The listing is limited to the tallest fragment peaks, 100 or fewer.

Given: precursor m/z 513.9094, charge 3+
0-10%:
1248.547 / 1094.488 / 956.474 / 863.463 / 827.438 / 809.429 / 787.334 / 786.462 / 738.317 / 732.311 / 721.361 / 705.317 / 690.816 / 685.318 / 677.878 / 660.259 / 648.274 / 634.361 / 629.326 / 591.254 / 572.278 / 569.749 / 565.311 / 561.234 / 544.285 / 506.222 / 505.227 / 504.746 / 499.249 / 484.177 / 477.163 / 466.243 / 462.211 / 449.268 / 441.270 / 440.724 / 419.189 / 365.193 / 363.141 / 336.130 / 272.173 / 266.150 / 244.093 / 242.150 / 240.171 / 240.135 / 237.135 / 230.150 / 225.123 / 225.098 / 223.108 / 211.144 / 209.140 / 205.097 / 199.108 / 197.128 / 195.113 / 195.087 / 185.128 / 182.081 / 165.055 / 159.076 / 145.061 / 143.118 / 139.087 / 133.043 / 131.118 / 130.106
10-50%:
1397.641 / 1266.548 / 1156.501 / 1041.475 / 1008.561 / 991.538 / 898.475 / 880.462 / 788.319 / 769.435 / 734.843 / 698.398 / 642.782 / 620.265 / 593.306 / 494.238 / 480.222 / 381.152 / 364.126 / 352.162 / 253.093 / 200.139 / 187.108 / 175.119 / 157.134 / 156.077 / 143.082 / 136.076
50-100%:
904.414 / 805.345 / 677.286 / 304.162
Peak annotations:
175.119	y1+ +R
304.162	y2+ +E
419.189	y3+ +D
506.222	y4+ +S
620.265	y5+ +N
677.286	y6+ +G
805.345	y7+ +Q
904.414	y8+ +V
1041.475	y9+ +H
1156.501	y10+ +D
642.782	y11++ +Q
1397.641	y12+ +L
734.843	y13++ +A
143.082	b2+ +AA
499.249	b5+ +LQD
660.259	y6-NH3+
787.334	y7-H2O+
788.319	y7-NH3+
569.749	y10-H2O++
1266.548	y11-H2O+
690.816	y12-NH3++
157.134	AL-CO internal
185.128	AL internal
209.140	HV-CO internal
225.098	DH-CO internal
237.135	HV internal
242.150	LQ internal
244.093	QD internal
253.093	DH internal
352.162	DHV internal
365.193	HVQ internal
381.152	QDH internal
480.222	QDHV internal
494.238	LQDH internal
Hits:
#1 AALQDHVQGNSDER [0.99]
PTMs: none | Calculated mass: 1538.7073 Da | Cleavages seen: 13 of 13 | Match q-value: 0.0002 | From protein: Uncharacterized protein B0035.15 (B0035.15, Q17439) | Location: 190-203 | Cleavage: one end was not made by the enzyme | Order not fixed by the main ion series: none

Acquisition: The analysed material came from Caenorhabditis elegans. Recorded for this sample: strain: syp-4::ha(ie29); gfp::cosa-1(meIs8); genotype: HA-tagged SYP-4, GFP-tagged COSA-1; material: meiotic nuclei from germline; time: young adult (48 hours after L1); medium: peptone-enriched nematode growth medium with E. coli OP50; treatment: bait: anti-HA antibody (SYP-4::HA); extract: anti-HA immunoprecipitation, in-gel digestion. Protease used: chymotrypsin.